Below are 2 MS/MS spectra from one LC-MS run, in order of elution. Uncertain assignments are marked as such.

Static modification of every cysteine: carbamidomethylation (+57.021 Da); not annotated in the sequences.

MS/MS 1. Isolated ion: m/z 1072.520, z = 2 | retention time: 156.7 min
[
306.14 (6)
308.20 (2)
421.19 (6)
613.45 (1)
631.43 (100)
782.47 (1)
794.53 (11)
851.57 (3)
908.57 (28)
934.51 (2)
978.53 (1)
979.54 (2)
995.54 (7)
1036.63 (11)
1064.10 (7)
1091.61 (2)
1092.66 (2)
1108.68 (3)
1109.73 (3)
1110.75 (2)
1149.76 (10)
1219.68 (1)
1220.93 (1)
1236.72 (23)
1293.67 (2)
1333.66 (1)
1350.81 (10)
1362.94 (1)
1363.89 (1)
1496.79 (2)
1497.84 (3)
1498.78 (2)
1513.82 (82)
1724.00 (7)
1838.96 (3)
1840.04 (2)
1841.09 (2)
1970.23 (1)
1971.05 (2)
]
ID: N(+0.98)YFVEQNVIQGGYPLDMR (70%); else NYFVEQ(+0.98)NVIQGGYPLDMR (10%); else NYFVEQN(+0.98)VIQGGYPLDMR (10%)
Observed mass: 2143.025 Da
Annotation (top candidate): 306.14 = y2, 421.19 = y3, 613.45 = y5-18, 631.43 = y5, 782.47 = b6, 794.53 = y6, 851.57 = y7, 908.57 = y8, 978.53 = b8-17, 995.54 = b8, 1036.63 = y9, 1091.61 = b9-17, 1092.66 = b9-17 M+1, 1108.68 = b9, 1109.73 = b9 M+1, 1149.76 = y10, 1219.68 = b10-17, 1236.72 = b10, 1293.67 = b11, 1350.81 = b12, 1496.79 = b13-17, 1513.82 = b13, 1724.00 = b15, 1838.96 = b16, 1840.04 = b16 M+1

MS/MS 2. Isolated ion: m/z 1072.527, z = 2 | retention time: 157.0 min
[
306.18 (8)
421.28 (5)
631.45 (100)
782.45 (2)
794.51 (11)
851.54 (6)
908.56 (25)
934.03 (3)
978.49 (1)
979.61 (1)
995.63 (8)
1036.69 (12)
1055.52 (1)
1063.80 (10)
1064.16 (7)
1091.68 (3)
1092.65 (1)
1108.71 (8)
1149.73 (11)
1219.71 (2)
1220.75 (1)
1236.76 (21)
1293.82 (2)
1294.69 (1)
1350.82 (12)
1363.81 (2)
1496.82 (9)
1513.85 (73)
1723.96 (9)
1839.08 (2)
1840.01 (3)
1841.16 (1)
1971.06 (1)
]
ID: NYFVEKN(+0.98)VIQGGYPLDMR (55%); else N(+0.98)YFVEKNVIQGGYPLDMR (10%)
Same sequence; the site is what is uncertain.
Observed mass: 2143.039 Da
Annotation (top candidate): 306.18 = y2, 421.28 = y3, 631.45 = y5, 794.51 = y6, 851.54 = y7, 908.56 = y8, 934.03 = y16^2+, 978.49 = b8-17, 995.63 = b8, 1036.69 = y9, 1063.80 = precursor-18^2+, 1091.68 = b9-17, 1092.65 = b9-17 M+1, 1108.71 = b9, 1149.73 = y10, 1219.71 = b10-17, 1220.75 = b10-17 M+1, 1236.76 = b10, 1293.82 = b11, 1294.69 = b11 M+1, 1350.82 = b12, 1363.81 = y12, 1496.82 = b13-17, 1513.85 = b13, 1723.96 = b15, 1839.08 = b16, 1840.01 = b16 M+1

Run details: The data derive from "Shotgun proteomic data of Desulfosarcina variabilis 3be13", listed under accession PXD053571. Sample source (organism): Desulfosarcina variabilis str. Montpellier. The peptides result from digestion with trypsin. Analysis was carried out on Bruker Daltonics amaZon series. Fragment tolerance: 0.5 m/z.